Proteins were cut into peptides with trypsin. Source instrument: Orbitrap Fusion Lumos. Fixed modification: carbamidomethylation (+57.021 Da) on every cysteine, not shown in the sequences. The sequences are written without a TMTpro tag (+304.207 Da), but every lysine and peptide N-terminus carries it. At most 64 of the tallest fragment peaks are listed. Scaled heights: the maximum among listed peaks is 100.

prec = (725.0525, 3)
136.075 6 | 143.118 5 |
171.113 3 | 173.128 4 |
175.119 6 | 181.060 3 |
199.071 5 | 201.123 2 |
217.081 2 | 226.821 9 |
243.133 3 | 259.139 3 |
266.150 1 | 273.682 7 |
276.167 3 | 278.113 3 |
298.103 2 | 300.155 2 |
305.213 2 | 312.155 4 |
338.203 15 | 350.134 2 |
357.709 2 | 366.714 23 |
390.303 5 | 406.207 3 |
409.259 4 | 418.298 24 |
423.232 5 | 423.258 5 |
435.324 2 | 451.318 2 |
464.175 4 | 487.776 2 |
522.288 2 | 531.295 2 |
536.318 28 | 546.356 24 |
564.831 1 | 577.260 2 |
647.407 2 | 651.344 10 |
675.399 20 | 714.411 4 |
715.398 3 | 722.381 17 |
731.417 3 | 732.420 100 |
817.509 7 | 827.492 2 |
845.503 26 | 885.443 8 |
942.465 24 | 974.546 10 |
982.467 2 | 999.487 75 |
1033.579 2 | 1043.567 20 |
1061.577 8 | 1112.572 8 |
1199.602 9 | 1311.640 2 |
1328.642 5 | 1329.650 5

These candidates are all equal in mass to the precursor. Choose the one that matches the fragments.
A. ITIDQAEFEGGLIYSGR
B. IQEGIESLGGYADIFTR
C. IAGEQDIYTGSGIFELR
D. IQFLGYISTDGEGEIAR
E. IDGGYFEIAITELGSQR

Option B. Series b and y, matched ions: 2 for A, 19 for B, 4 for C, 3 for D and 4 for E.

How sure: near certain
Peak annotations:
Imm-Y 136.075
GI-CO internal 143.118
GI internal 171.113
SL-CO internal 173.128
y1 175.119
ES-H2O internal 199.071
SL internal 201.123
ES internal 217.081
IE internal 243.133
y2-NH3 259.139
y2 276.167
GGY internal 278.113
EGI internal 300.155
intact tag 305.213
YAD internal 350.134
a1 390.303
y3-NH3 406.207
b1 418.298
y3 423.232
y4 536.318
b2 546.356
a3 647.407
y5 651.344
b3 675.399
b4-H2O 714.411
b4-NH3 715.398
y6 722.381
b4 732.420
a5 817.509
b5-H2O 827.492
b5 845.503
y7 885.443
y8 942.465
b6 974.546
y9-NH3 982.467
y9 999.487
a7 1033.579
b7-H2O 1043.567
b7 1061.577
y10 1112.572
y11 1199.602
y12 1328.642
y12 M+1 1329.650